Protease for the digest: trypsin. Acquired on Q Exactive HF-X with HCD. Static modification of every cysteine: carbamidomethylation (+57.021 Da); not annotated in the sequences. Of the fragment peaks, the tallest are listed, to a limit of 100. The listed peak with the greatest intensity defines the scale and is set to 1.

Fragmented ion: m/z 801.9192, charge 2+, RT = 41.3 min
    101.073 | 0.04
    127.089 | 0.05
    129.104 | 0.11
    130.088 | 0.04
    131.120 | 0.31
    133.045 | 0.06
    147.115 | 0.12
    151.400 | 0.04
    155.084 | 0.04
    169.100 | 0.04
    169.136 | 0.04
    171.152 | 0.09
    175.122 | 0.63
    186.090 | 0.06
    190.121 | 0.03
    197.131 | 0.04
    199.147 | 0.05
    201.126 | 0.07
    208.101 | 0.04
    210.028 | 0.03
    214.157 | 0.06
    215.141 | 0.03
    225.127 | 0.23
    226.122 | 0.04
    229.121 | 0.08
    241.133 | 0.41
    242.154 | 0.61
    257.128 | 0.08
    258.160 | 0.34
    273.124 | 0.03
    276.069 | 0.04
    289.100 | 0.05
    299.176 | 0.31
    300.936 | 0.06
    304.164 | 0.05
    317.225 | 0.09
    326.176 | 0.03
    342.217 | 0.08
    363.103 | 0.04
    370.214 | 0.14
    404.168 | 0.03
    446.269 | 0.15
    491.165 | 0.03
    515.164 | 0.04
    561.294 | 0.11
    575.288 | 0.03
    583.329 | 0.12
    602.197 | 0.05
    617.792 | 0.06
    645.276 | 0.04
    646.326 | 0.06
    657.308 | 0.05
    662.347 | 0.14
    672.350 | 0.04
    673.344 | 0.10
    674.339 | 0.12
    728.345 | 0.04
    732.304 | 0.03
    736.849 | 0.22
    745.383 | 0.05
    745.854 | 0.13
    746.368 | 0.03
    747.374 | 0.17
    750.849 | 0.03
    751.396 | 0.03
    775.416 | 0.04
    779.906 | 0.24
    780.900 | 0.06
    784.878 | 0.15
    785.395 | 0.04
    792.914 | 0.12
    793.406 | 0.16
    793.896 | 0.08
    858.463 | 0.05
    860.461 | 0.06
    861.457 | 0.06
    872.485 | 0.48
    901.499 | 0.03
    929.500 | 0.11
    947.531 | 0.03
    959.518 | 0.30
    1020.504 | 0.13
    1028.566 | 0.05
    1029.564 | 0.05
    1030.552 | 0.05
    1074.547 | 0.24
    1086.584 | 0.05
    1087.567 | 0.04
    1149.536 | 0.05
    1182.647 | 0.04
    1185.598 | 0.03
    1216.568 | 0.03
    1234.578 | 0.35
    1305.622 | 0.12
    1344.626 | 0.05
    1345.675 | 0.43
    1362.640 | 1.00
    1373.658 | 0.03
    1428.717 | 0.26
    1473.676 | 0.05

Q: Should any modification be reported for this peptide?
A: No, none to report.

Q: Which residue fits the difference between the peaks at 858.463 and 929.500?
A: The step is 71.037; alanine (A) has residue mass 71.037 and matches it.

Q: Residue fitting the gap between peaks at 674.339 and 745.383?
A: Subtraction gives 71.044, which matches the residue mass of alanine (A) (71.037).

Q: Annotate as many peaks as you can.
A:
175.122	y1 +R
674.339	y6
745.383	y7 +A
1020.504	y9 +FQ
575.288	y10^2 +E
1345.675	y12 +PV
673.344	y12^2
751.396	y13^2 +R
258.160	b2 +TR
583.329	b5 +PVE
858.463	b7 +FQ
929.500	b8 +A
1182.647	b11 +PGV
1428.717	b13 +MD
273.124	y2-NH3
404.168	y3-NH3
657.308	y6-NH3
728.345	y7-NH3
241.133	b2-NH3
901.499	a8
792.914	p-H2O^2
793.406	p-NH3^2
226.122	APG internal
326.176	PVE internal
672.350	PVEFQA internal
101.073	Imm-Q

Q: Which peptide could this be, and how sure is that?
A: {"TRPVEFQAPGVMDR": "very high"}
Probable second peptide in the scan: IQGACDSPLTDEGIK [z=2] - y1 147.115, b2 242.154, b3 299.176, y3 317.225, b4 370.214, y4 446.269, y5 561.294, b6 645.276, y6 662.347, b7 732.304, y8 872.485, y9 959.518, y10 1074.547, y11 1234.578, y12 1305.622, y13 1362.640